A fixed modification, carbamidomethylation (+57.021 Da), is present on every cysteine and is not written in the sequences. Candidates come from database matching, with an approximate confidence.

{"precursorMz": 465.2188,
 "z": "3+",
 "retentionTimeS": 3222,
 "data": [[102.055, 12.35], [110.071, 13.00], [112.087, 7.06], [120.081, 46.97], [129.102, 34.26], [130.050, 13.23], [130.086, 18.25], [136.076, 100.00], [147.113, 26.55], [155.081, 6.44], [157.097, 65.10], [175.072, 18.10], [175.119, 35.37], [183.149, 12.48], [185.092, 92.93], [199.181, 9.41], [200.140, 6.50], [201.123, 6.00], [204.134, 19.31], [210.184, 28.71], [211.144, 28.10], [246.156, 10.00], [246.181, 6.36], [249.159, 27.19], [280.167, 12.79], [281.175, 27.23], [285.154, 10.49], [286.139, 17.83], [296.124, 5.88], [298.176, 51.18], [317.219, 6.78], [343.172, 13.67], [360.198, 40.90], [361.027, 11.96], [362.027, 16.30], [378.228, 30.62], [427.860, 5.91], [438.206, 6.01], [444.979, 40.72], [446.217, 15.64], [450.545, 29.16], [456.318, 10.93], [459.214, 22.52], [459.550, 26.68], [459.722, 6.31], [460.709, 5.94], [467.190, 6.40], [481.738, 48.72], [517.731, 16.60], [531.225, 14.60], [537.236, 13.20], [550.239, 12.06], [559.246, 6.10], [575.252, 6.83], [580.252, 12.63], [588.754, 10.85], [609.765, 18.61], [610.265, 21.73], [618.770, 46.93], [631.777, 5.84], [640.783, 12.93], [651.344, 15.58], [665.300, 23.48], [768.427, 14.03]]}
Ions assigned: y1 +R = 175.119, y2 +A = 246.156, y3 +N = 360.198, y9^2 = 559.246, y10^2 +Y = 640.783, y3-NH3 = 343.172, y10-H2O^2 = 631.777, a2 = 249.159, precursor-H2O^3 = 459.214, imm(R-NH3) = 112.087, imm(Y) = 136.076, precursor-H2O^3+i = 459.550
Putative peptide: IYLYTLNDNAR + a calcium ion in place of two protons (+37.947 Da) (site open)
Est. probability: 0.45
Measured neutral mass: 1392.635 Da

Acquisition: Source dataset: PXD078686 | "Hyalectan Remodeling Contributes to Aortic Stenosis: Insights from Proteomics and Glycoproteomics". Species sampled: Homo sapiens. The sample: material: aortic valve leaflet; extract: 4 M guanidine hydrochloride extract (core matrisome), deglycosylated. enzyme=trypsin. Setup: Q Exactive HF, HCD.